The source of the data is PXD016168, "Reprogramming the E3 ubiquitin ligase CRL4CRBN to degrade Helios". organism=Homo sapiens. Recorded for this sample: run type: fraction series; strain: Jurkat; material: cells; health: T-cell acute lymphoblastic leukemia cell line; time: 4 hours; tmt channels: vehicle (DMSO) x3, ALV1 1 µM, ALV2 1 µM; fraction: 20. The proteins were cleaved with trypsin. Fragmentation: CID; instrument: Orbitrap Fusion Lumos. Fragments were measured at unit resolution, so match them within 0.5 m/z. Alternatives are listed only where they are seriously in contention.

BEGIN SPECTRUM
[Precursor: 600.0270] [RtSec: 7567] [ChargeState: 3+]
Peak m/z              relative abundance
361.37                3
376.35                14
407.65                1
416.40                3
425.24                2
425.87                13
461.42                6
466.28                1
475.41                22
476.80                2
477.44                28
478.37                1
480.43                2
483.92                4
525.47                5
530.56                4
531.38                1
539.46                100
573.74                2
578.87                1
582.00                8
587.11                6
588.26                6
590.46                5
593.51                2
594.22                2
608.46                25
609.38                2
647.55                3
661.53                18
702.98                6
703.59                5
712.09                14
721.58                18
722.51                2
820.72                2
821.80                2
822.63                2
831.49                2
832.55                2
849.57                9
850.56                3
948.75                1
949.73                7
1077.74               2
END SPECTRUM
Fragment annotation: 376.35 -> y1; 477.44 -> y2; 608.46 -> y3; 849.57 -> y5; 949.73 -> b6; 661.53 -> b9(2+); 712.09 -> b10(2+); 590.46 -> y3-H2O; 416.40 -> y5-H2O(2+); 587.11 -> b8-H2O(2+); 702.98 -> b10-H2O(2+); 539.46 -> y7(2+) or b7(2+); 721.58 -> y4 or b4; 478.37 -> y2 isotope; 609.38 -> y3 isotope
Leading candidate: (+229.16)-LHLQEVQLMTK(+229.16)
Probability correct: 99%
Mods: a TMT 6/10/11-plex tag on the N-terminus and a TMT 6/10/11-plex tag on K11
Formula: C75[13C]8H142N18[15N]2O21S
Theoretical neutral mass: 1797.0588 Da
Matched intensity: 70%
Taxon: Homo sapiens
Residues the ladder does not order: L1-V6, Q7-L8